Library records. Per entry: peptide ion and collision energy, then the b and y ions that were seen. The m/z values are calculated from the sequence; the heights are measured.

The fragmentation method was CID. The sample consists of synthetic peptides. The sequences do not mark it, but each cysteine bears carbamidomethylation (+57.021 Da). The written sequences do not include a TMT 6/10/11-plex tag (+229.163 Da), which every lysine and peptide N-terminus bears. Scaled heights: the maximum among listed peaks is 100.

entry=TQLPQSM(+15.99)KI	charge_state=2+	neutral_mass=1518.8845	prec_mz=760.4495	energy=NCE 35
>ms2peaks
459.276 / 40 (b2)
572.361 / 100 (b3)
694.902 / 20 (b8^2)
884.504 / 80 (b6)
948.539 / 100 (y6)

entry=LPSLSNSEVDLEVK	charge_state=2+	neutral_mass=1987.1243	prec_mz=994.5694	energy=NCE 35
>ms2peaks
343.254 / 37 (b1)
376.276 / 32 (y1)
440.307 / 2 (b2)
475.344 / 29 (y2)
527.339 / 10 (b3)
604.387 / 20 (y3)
640.423 / 12 (b4)
717.471 / 92 (y4)
727.455 / 10 (b5)
731.404 / 2 (y11^2)
774.920 / 2 (y12^2)
823.446 / 53 (y13^2)
832.498 / 31 (y5)
841.498 / 6 (b6)
928.530 / 10 (b7)
931.566 / 29 (y6)
1057.573 / 15 (b8)
1060.609 / 11 (y7)
1147.641 / 16 (y8)
1156.641 / 8 (b9)
1261.684 / 17 (y9)
1271.668 / 68 (b10)
1348.716 / 28 (y10)
1384.752 / 10 (b11)
1461.800 / 5 (y11)
1513.795 / 17 (b12)
1548.832 / 3 (y12)
1612.863 / 13 (b13)
1645.885 / 100 (y13)

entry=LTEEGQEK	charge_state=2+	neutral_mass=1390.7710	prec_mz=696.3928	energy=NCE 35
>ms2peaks
343.254 / 47 (b1)
345.703 / 2 (y4^2)
376.276 / 70 (y1)
444.302 / 21 (b2)
474.745 / 3 (y6^2)
505.318 / 21 (y2)
525.269 / 2 (y7^2)
573.345 / 82 (b3)
633.377 / 13 (y3)
690.398 / 78 (y4)
702.387 / 27 (b4)
759.409 / 13 (b5)
819.441 / 67 (y5)
887.467 / 21 (b6)
948.484 / 37 (y6)
1016.510 / 61 (b7)
1049.531 / 100 (y7)

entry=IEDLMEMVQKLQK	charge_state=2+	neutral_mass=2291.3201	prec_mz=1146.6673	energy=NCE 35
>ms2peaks
343.254 / 6 (b1)
376.276 / 16 (y1)
472.297 / 17 (b2)
504.334 / 18 (y2)
587.324 / 100 (b3)
601.405 / 3 (y6^2)
617.418 / 22 (y3)
666.926 / 9 (y7^2)
700.408 / 36 (b4)
731.447 / 6 (y8^2)
796.967 / 6 (y9^2)
831.448 / 34 (b5)
838.462 / 23 (b10^2)
853.509 / 39 (y10^2)
895.004 / 13 (b11^2)
911.023 / 21 (y11^2)
959.033 / 20 (b12^2)
960.491 / 69 (b6)
974.676 / 39 (y4)
975.544 / 21 (y12^2)
1091.531 / 49 (b7)
1102.735 / 57 (y5)
1190.600 / 32 (b8)
1201.803 / 33 (y6)
1318.658 / 19 (b9)
1332.844 / 46 (y7)
1461.886 / 31 (y8)
1592.927 / 24 (y9)
1675.916 / 21 (b10)
1706.011 / 48 (y10)
1789.000 / 17 (b11)
1821.038 / 12 (y11)
1917.059 / 17 (b12)
1950.080 / 12 (y12)

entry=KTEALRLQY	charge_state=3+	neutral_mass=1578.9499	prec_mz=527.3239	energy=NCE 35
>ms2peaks
294.218 / 25 (b1^2)
344.742 / 17 (b2^2)
409.263 / 100 (b3^2)
444.781 / 67 (b4^2)
501.323 / 42 (b5^2)
579.325 / 25 (y4)
635.916 / 17 (b7^2)
692.409 / 42 (y5)
763.446 / 33 (y6)
993.536 / 17 (y8)

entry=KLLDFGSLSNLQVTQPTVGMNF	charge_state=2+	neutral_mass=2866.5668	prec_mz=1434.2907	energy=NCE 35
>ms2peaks
468.191 / 3 (y4)
567.260 / 5 (y5)
587.428 / 12 (b1)
668.307 / 2 (y6)
700.512 / 7 (b2)
765.360 / 81 (y7)
813.596 / 11 (b3)
823.998 / 26 (b11^2)
888.027 / 34 (b12^2)
893.419 / 7 (y8)
928.623 / 100 (b4)
937.561 / 55 (b13^2)
988.085 / 27 (b14^2)
994.466 / 8 (y9)
1052.114 / 56 (b15^2)
1075.692 / 15 (b5)
1093.535 / 3 (y10)
1100.641 / 5 (b16^2)
1132.713 / 11 (b6)
1151.165 / 20 (b17^2)
1200.699 / 21 (b18^2)
1219.745 / 12 (b7)
1221.593 / 5 (y11)
1229.209 / 20 (b19^2)
1294.730 / 12 (b20^2)
1332.829 / 23 (b8)
1334.677 / 5 (y12)
1351.751 / 22 (b21^2)
1419.861 / 3 (b9)
1533.904 / 24 (b10)
1535.752 / 3 (y14)
1646.988 / 38 (b11)
1648.836 / 3 (y15)
1775.047 / 48 (b12)
1792.890 / 1 (y17)
1874.115 / 69 (b13)
1939.958 / 6 (y18)
1975.163 / 33 (b14)

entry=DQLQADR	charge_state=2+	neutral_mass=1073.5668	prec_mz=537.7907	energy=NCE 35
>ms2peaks
175.119 / 33 (y1)
290.146 / 2 (y2)
345.197 / 37 (b1)
361.183 / 4 (y3)
473.256 / 25 (b2)
489.242 / 8 (y4)
586.340 / 19 (b3)
602.326 / 8 (y5)
714.398 / 31 (b4)
730.384 / 34 (y6)
785.435 / 17 (b5)
900.462 / 100 (b6)